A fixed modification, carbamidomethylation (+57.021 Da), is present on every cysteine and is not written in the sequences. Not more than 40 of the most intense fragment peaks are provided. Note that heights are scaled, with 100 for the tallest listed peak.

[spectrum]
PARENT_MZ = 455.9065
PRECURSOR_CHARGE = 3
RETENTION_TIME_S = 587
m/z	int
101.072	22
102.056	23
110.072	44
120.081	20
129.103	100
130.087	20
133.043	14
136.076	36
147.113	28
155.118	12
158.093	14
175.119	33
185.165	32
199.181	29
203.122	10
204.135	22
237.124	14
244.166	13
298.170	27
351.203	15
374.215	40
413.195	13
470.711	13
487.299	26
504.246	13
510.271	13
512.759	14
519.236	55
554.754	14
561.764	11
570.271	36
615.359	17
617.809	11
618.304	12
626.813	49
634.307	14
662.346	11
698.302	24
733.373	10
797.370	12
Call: ILDQHRDHFGK (secure)
Monoisotopic mass: 1364.6949 Da | Mass error: +2.0 ppm | Matched intensity: 46% | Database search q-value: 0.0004 | Precursor neutral mass: 1364.698 Da
Assigned peaks: {"101.072": "immonium Q", "110.072": "immonium H", "120.081": "immonium F", "129.103": "y1-H2O", "130.087": "y1-NH3", "147.113": "y1", "199.181": "a2", "204.135": "y2", "351.203": "y3", "504.246": "y8-NH3^2", "512.759": "y8^2", "570.271": "y9^2", "617.809": "y10-H2O^2", "618.304": "y10-NH3^2", "626.813": "y10^2"}

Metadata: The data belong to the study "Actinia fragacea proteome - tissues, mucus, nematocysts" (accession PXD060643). Sample: Actinia fragacea. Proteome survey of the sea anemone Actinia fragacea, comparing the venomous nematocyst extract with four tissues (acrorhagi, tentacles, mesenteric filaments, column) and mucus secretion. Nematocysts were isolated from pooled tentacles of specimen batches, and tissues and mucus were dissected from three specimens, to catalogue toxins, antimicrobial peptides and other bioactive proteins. Conditions of this sample: extract: SDT buffer protein extract, trypsin digest. The proteins underwent trypsin digestion. How were the spectra acquired? On Q Exactive HF, using HCD.